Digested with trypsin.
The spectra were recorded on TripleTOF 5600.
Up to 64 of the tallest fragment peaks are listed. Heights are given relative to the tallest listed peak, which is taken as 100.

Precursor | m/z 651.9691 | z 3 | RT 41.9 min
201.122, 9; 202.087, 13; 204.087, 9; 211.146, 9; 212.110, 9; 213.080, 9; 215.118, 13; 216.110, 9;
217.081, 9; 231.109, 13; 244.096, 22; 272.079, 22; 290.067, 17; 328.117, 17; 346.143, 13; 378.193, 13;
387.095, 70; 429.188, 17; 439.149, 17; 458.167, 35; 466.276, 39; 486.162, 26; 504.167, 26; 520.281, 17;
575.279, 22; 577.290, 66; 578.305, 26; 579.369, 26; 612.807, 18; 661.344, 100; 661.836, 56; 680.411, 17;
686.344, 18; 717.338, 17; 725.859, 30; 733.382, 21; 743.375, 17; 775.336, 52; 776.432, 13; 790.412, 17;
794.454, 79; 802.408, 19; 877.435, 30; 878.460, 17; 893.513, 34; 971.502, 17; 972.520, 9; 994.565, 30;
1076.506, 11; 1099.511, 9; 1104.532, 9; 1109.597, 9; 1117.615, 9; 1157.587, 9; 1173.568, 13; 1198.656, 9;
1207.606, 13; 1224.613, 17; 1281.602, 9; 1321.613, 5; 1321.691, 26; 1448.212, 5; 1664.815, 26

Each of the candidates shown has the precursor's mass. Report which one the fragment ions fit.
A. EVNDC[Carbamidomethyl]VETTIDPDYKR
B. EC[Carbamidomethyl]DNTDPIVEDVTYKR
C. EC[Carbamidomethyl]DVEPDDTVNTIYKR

Answer C: EC[Carbamidomethyl]DVEPDDTVNTIYKR. Matched fragment ions of the b and y series: 1 for A, 2 for B and 14 for C.

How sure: 99%
Assigned peaks: [(466.28, "y3"), (579.37, "y4"), (680.41, "y5"), (794.45, "y6"), (893.51, "y7"), (994.57, "y8"), (1109.60, "y9"), (1224.61, "y10"), (612.81, "y10^2"), (1321.69, "y11"), (661.34, "y11^2"), (725.86, "y12^2"), (1664.82, "y14"), (504.17, "b4"), (776.43, "y6-18"), (1207.61, "y10-17"), (717.34, "y12-17^2"), (387.10, "b3-18"), (486.16, "b4-18"), (201.12, "internal-TV"), (217.08, "internal-DT")]